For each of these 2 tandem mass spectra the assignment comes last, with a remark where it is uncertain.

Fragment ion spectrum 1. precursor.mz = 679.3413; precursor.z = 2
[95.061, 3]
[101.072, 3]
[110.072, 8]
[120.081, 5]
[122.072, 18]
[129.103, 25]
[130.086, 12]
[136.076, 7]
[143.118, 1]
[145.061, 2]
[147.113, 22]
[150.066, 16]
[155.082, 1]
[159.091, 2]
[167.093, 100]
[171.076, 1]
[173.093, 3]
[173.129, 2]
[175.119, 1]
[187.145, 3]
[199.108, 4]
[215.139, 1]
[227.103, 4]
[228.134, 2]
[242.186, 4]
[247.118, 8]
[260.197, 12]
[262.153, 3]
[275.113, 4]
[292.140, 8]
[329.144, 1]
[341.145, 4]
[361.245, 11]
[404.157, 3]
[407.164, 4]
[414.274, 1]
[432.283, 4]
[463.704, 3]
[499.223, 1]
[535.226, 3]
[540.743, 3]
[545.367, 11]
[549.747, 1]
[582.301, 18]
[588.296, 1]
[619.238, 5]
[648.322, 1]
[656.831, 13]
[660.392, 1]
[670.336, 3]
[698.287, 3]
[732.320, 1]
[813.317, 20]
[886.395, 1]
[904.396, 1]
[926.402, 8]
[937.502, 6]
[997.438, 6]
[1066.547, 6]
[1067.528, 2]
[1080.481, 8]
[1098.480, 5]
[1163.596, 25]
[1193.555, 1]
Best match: H[Carbamidomethyl]PENYDLATLK [0.80]; or [Carbamidomethyl]-HPENYDLATLK [0.10]
Localization is not certain.
Ion assignments for the first candidate: a(1) 167.093, y(10) 1163.596, y(1)-H2O 129.103, y(1) 147.113, b(6) 813.317, y(10)(2+) 582.301, y(1)-NH3 130.086, y(2) 260.197, y(5) 545.367, y(3) 361.245, b(7) 926.402, b(9)-H2O 1080.481, H immonium 110.072, b(2) 292.140, Y immonium 136.076, y(8) 937.502, b(8) 997.438, y(9) 1066.547, b(9) 1098.480, internal PENYD 619.238, internal PEN 341.145, internal PE 227.103, y(4) 432.283, b(6)(2+) 407.164, y(2)-H2O 242.186, internal PE-CO 199.108, b(9)-H2O(2+) 540.743, parent-H2O(2+) 670.336, b(7)(2+) 463.704, internal TL-CO 187.145, b(5) 698.287, b(4) 535.226, internal AT 173.093, y(6) 660.392, internal PENYDL 732.320, internal AT-H2O 155.082, b(9)(2+) 549.747, y(4)-H2O 414.274, b(10)-H2O 1193.555, b(8)(2+) 499.223, internal TL 215.139

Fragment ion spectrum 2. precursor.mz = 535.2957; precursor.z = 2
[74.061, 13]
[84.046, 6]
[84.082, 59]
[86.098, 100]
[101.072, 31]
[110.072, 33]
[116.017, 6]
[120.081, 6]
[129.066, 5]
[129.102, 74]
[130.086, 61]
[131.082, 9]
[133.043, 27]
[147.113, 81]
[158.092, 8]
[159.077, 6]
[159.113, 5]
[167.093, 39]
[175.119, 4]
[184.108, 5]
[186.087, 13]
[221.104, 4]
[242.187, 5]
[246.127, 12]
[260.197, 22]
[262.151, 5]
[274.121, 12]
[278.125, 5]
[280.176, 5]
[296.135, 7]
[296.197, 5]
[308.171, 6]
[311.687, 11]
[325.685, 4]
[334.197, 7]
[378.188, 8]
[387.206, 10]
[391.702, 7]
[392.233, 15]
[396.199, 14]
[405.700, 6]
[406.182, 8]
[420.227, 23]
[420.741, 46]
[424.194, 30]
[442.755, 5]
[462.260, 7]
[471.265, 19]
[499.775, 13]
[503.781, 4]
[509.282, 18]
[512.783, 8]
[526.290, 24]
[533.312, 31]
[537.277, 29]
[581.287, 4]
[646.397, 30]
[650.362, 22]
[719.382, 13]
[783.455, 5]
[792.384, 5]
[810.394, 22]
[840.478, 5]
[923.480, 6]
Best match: [Carbamidomethyl]-AGTHILC[Carbamidomethyl]IK [0.45]; or AGTH[Carbamidomethyl]ILC[Carbamidomethyl]IK [0.40]
Localization is not certain.
Ion assignments for the first candidate: L/I immonium 86.098, y(1) 147.113, y(1)-H2O 129.102, y(1)-NH3 130.086, K-NH3 immonium 84.082, H immonium 110.072, y(4) 533.312, a(1) 101.072, b(4) 424.194, y(5) 646.397, b(5) 537.277, C(cam) immonium 133.043, parent-H2O(2+) 526.290, y(3) 420.227, b(6) 650.362, y(2) 260.197, b(7) 810.394, y(8)(2+) 471.265, a(5) 509.282, y(6)(2+) 392.233, a(4) 396.199, T immonium 74.061, b(2) 186.087, internal LC[Carbamidomethyl] 274.121, internal LC[Carbamidomethyl]-CO 246.127, internal ILC[Carbamidomethyl] 387.206, internal GT-CO 131.082, b(4)-H2O 406.182, a(2) 158.092, internal GTH 296.135, y(8)-H2O(2+) 462.260, b(8) 923.480, internal GT 159.077, b(7)(2+) 405.700, y(6) 783.455, y(7)(2+) 442.755, b(7)-H2O 792.384, internal GTH-H2O 278.125, y(2)-H2O 242.187, b(1) 129.066, b(6)(2+) 325.685

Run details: Taxonomy: Homo sapiens. The enzyme used for digestion was trypsin. Instrument = Q Exactive; fragmentation = HCD.